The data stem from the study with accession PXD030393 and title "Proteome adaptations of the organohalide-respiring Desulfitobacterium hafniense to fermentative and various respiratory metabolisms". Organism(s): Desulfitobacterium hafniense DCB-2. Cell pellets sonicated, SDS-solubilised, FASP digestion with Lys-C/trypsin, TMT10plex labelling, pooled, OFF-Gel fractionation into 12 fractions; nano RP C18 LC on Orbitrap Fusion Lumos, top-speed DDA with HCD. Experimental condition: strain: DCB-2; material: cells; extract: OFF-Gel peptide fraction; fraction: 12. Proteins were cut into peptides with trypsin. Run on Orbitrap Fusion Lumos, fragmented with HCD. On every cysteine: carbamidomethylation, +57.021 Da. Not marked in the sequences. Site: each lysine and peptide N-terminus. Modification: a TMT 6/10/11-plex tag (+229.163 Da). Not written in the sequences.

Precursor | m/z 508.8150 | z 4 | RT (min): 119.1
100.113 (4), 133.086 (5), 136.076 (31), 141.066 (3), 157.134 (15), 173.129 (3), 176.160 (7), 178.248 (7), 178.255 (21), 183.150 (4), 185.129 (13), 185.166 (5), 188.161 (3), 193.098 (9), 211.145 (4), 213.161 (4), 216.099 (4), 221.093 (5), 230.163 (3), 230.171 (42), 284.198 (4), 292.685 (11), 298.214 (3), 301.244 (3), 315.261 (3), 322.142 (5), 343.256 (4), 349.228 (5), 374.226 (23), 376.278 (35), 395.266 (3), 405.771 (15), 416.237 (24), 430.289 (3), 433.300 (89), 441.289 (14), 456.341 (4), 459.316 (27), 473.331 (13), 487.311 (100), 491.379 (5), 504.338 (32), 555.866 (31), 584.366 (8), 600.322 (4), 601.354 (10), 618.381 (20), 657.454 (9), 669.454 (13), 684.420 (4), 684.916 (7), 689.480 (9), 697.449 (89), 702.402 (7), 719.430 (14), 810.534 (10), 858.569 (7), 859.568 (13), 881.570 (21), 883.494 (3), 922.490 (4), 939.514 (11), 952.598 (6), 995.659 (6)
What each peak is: y1+ +K (376.278); y2+ +G (433.300); y3+ +A (504.338); y4+ +N (618.381); y5+ +T (719.430); y7+ +GY (939.514); b2+ +SG (374.226); b3+ +I (487.311); b4+ +P (584.366); b5+ +L (697.449); b6+ +I (810.534); b7+ +A (881.570); y4-NH3+ (601.354); y5-NH3+ (702.402); y7-NH3+ (922.490); a3+ (459.316); a5+ (669.454); IA-CO internal (157.134); IP-CO internal (183.150); IA internal (185.129); LV-CO internal (185.166); GY-CO internal (193.098); IP internal (211.145); LV internal (213.161); TN internal (216.099); GY internal (221.093); ALV internal (284.198); LIA internal (298.214); GYT internal (322.142); PLIA internal (395.266); imm. Y (136.076); tag ion (230.171)
Sequence: SGIPLIALVGYTNAGK (prob. 99%)
Chemical formula: C88[13C]8H160N20[15N]2O25
Theoretical neutral mass: 2031.2134 Da
Mass error: +8.6 ppm
Matched intensity: 72%
Backbone bonds with an ion: 12 of 15
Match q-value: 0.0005
Protein match: GTPase HflX (hflX, B8FWD8)
Residues whose order the peaks leave open: S1-G2, L8-V9, G10-Y11